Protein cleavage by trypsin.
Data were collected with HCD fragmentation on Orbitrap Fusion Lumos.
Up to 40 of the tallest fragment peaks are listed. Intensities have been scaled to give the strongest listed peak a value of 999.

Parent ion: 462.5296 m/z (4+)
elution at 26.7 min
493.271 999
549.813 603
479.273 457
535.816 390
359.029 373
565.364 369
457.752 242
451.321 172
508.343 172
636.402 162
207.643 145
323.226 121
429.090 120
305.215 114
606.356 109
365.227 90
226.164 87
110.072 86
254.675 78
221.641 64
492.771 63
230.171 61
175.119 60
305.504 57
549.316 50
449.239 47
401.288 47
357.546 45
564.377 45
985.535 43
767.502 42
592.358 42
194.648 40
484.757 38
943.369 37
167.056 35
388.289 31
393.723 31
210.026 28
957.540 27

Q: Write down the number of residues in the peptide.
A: Residue count: 13.

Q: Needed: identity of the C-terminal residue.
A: Lysine (K).

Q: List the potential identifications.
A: [+304.2071]-RMGHAGAIIAGGK[+304.2071] (99%)

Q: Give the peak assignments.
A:
- 493.271: b7^2+
- 549.813: b8^2+
- 565.364: y3
- 457.752: b6^2+
- 451.321: y1
- 508.343: y2
- 636.402: y4
- 305.215: intact tag
- 606.356: b9^2+
- 226.164: y1^2+
- 110.072: imm H
- 254.675: y2^2+
- 305.504: b6^3+
- 449.239: b6-17^2+
- 985.535: b7
- 592.358: b2
- 484.757: b7-17^2+
- 393.723: b4^2+
- 957.540: a7

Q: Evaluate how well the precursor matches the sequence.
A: From the calculated m/z, 462.5287, an error of +2.0 ppm follows.

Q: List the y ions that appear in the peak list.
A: y1, y2, y3 and y4.

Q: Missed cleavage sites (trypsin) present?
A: After R1; 1 in total.